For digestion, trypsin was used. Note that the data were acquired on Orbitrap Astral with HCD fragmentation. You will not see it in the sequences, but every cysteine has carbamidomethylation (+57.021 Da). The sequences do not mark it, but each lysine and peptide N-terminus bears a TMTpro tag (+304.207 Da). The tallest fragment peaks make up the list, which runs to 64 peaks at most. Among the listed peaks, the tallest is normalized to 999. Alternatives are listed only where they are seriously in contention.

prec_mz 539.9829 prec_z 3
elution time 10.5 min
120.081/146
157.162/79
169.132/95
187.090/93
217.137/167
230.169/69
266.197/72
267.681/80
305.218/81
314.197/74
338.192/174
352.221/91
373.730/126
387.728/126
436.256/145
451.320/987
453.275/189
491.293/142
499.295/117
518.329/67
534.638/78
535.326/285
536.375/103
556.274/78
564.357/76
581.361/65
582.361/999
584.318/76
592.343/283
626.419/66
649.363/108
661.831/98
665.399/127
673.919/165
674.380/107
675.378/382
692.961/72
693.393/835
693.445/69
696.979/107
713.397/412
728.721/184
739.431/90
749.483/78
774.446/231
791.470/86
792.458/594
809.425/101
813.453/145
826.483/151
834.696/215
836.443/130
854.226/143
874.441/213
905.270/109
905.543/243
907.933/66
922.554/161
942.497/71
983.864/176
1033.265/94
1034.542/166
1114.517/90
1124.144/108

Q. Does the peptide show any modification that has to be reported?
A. No, none.

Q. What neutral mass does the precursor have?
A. With 1.00728 as the proton mass, (m/z − 1.00728) × 3 = 1616.927 Da.

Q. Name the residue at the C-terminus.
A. Lysine [K].

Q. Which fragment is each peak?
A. 451.320 y1 +K, 582.361 y2 +M, 713.397 y3 +M, 826.483 y4 +I, 436.256 b1 +M, 535.326 b2 +V, 592.343 b3 +G, 693.393 b4 +T, 792.458 b5 +V, 905.543 b6 +I, 675.378 b4-H2O, 774.446 b5-H2O, 564.357 a3, 665.399 a4

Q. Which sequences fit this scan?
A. MVGTVIMMK (prob. 99%)

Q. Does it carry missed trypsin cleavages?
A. There are none.

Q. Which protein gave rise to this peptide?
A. Visinin-like protein 1 (VSNL1, P62760), residues 131 to 139.

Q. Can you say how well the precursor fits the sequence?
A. The computed m/z is 539.9844; the error is therefore -2.7 ppm.

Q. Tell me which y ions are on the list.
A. y1, y2, y3 and y4.